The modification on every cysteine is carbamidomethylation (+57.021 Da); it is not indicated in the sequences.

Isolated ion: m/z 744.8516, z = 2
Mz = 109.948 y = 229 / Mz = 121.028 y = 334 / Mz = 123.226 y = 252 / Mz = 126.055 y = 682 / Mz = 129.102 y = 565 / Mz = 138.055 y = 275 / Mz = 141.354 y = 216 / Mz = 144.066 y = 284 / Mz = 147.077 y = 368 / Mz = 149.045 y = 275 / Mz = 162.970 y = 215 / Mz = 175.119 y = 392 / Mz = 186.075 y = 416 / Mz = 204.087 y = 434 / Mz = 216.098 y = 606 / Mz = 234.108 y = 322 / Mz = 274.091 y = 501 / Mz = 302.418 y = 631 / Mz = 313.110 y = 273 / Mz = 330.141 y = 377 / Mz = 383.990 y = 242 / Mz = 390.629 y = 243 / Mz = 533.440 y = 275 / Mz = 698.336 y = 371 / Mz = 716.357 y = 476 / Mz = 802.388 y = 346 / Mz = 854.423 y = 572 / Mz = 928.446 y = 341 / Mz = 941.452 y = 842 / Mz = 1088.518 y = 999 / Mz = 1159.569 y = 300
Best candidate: TNNAFSGVATYTDK
Probability: 0.90
Next best: none found
Mods: none | Elemental formula: C64H97N17O24 | Precursor mass error: -0.4 ppm | Bonds covered: 6 of 13 | Taxon: Homo sapiens | Measured neutral mass: 1487.689 Da | Peptide ends: one end was not made by the enzyme | Residues the ladder does not order: T1-N2, G7-V8, A9-K14
Labelled peaks: y1-18 129.102 | b2 216.098 | b3-17 313.110 | b3 330.141 | y6 698.336 | y8 854.423 | y9 941.452 | y10 1088.518 | y11 1159.569

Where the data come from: The sample comes from Homo sapiens. Sample details: material: synovial fluid; clinical group: knee osteoarthritis. The digesting enzyme was trypsin. Note that the data were acquired on Q Exactive HF-X with HCD fragmentation.